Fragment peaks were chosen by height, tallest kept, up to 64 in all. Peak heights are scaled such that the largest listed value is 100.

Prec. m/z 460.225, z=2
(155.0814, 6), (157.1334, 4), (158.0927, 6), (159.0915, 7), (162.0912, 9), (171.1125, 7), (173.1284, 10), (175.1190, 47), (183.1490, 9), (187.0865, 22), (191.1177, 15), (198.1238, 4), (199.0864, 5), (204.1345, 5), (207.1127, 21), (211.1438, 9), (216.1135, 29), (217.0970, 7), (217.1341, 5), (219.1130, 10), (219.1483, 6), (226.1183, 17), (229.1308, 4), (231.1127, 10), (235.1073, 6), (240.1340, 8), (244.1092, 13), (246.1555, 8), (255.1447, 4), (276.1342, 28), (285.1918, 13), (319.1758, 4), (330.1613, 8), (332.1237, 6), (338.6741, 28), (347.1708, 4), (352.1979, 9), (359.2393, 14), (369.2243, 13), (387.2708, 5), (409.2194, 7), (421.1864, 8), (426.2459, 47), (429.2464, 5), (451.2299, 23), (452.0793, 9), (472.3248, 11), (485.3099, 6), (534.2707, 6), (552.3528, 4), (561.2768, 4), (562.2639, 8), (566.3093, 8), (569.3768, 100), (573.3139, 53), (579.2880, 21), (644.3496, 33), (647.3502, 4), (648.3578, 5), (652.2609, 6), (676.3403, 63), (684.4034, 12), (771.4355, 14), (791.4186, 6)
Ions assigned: 175.12 = y1 +R | 451.23 = y3 +FE | 579.29 = y4 +Q | 676.34 = y5 +P | 338.67 = y5^2+ | 244.11 = b2 +GW | 158.09 = y1-NH3 | 561.28 = y4-H2O | 562.26 = y4-NH3 | 330.16 = y5-NH3^2+ | 216.11 = a2 | 159.09 = W immonium
Best match: GWPQFER (almost certain, 98%)
PTMs: none; Formula: C43H58N12O11; Matched intensity: 28%; Bond coverage: 4 of 6; Protein's organism: Ruegeria pomeroyi
Likely co-fragmented peptide: FSDPLIAR, 2+, precursor 459.76. Ions: 235.11 = b2 | 246.16 = y2 | 359.24 = y3 | 472.32 = y4 | 569.38 = y5 | 684.40 = y6 | 771.44 = y7

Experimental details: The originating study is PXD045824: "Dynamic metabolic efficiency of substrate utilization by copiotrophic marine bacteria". The study's record names Alteromonas macleodii and Ruegeria pomeroyi DSS-3. The sample: strain: DSS-3; material: cells; medium: glucose + acetate. Proteolytic enzyme: trypsin. MS/MS acquired on Orbitrap Fusion.